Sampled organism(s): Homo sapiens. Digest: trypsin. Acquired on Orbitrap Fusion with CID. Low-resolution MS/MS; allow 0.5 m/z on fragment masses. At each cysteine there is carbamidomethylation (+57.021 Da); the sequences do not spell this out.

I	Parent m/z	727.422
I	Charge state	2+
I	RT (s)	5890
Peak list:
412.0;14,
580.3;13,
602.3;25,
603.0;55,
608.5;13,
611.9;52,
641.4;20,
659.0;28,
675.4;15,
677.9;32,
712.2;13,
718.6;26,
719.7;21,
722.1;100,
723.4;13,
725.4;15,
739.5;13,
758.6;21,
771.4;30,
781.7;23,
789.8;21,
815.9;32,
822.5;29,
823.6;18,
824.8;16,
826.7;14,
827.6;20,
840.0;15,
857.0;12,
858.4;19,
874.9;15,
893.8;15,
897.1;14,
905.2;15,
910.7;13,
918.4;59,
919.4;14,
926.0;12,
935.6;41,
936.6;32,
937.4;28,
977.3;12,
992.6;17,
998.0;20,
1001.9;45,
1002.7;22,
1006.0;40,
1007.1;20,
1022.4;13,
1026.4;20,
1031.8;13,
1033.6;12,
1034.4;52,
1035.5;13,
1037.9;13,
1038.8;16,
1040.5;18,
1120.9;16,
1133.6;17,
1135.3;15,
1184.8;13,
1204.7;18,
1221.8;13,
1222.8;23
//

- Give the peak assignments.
  y12	1184.8
b6	608.5
b7	723.4
b8	822.5
b9	935.6
b10	992.6
b12	1221.8
b12-17	1204.7
a6	580.3
precursor-18^2	718.6
b8 13C	823.6
b9 13C	936.6

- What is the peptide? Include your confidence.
  RLPGAIDVIGQTIT
Posterior probability: 0.99